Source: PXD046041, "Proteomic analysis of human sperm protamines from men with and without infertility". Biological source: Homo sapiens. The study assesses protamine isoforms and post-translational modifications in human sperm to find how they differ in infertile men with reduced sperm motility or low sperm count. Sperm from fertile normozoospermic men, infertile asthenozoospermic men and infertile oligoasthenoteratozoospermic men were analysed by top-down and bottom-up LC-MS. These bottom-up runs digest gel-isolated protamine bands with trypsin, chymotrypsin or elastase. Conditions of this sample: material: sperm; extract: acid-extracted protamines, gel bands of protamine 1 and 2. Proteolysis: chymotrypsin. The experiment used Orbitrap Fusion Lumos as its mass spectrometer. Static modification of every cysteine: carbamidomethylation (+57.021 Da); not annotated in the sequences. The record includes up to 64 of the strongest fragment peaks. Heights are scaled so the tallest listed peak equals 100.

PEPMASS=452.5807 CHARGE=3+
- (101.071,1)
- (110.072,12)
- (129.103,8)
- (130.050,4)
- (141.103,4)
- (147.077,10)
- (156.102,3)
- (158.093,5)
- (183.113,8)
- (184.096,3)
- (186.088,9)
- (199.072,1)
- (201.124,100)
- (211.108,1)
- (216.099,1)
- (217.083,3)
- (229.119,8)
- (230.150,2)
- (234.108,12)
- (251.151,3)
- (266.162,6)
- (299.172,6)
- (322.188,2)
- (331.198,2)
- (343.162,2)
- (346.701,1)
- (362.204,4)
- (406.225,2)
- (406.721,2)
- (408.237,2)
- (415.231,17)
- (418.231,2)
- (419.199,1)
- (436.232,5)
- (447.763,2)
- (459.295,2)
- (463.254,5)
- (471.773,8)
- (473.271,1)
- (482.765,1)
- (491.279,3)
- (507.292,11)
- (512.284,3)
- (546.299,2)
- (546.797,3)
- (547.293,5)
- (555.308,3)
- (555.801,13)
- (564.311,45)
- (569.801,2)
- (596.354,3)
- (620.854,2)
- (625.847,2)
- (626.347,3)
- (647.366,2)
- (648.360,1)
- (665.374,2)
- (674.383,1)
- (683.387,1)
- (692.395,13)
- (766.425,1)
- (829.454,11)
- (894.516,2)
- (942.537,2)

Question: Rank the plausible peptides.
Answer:
1) DLNALHKTTKSQ (confidence 99%)

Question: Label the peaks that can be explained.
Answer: 147.08 -> y_1, 234.11 -> y_2, 362.20 -> y_3, 463.25 -> y_4, 692.40 -> y_6, 346.70 -> y_6^2+, 829.45 -> y_7, 415.23 -> y_7^2+, 942.54 -> y_8, 471.77 -> y_8^2+, 507.29 -> y_9^2+, 564.31 -> y_10^2+, 620.85 -> y_11^2+, 229.12 -> b_2, 343.16 -> b_3, 130.05 -> y_1-NH3, 216.10 -> y_2-H2O, 217.08 -> y_2-NH3, 674.38 -> y_6-H2O, 406.23 -> y_7-H2O^2+, 406.72 -> y_7-NH3^2+, 555.31 -> y_10-H2O^2+, 555.80 -> y_10-NH3^2+, 211.11 -> b_2-H2O, 201.12 -> a_2, 158.09 -> NA-CO internal, 186.09 -> NA internal, 230.15 -> KT internal, 251.15 -> LH internal, 266.16 -> HK internal, 299.17 -> LNA internal, 322.19 -> ALH internal, 331.20 -> KTT internal, 418.23 -> TTKS internal, 436.23 -> NALH internal, 459.30 -> KTTK internal, 101.07 -> imm Q, 110.07 -> imm H

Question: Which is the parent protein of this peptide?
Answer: Semenogelin-1 (SEMG1, P04279), residues 86 to 97.

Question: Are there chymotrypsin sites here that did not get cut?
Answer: Yes: after L2 and L5 (2 in all).

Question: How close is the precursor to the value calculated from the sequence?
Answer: m/z calculated: 452.5808. Resulting error: -0.2 ppm.

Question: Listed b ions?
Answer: b2 and b3.